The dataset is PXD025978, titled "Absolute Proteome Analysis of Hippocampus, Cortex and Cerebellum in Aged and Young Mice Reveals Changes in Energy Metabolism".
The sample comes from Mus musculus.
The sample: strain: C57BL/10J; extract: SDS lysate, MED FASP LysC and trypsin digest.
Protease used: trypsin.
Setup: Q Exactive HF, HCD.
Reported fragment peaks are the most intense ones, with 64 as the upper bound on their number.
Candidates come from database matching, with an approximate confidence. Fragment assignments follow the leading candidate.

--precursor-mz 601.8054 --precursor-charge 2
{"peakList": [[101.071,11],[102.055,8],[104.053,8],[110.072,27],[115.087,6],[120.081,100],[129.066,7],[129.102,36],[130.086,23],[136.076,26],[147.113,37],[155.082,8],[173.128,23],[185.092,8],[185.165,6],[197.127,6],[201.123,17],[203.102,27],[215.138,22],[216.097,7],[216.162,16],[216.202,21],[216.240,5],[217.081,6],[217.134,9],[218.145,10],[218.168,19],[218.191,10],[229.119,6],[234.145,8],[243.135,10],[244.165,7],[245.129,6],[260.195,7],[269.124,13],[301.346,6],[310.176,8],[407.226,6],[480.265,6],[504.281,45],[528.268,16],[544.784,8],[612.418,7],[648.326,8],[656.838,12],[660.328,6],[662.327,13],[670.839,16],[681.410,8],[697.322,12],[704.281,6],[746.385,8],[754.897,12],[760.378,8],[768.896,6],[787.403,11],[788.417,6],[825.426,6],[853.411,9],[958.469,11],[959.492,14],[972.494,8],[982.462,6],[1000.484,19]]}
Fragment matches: 147.11 (y1 +K), 310.18 (y2 +Y), 407.23 (y3 +P), 504.28 (y4 +P), 958.47 (y8), 528.27 (y9(2+) +P), 245.13 (b2 +FP), 129.10 (y1-H2O), 130.09 (y1-NH3), 217.13 (a2), 269.12 (int PGN), 120.08 (imm F), 136.08 (imm Y)
Putative peptide: FPGNPWPPYK (0.99)
Precursor error: +3.5 ppm
Explained intensity: 38%
Protein: E3 ubiquitin-protein ligase UBR3 (Ubr3, Q5U430)
Residues: 895-904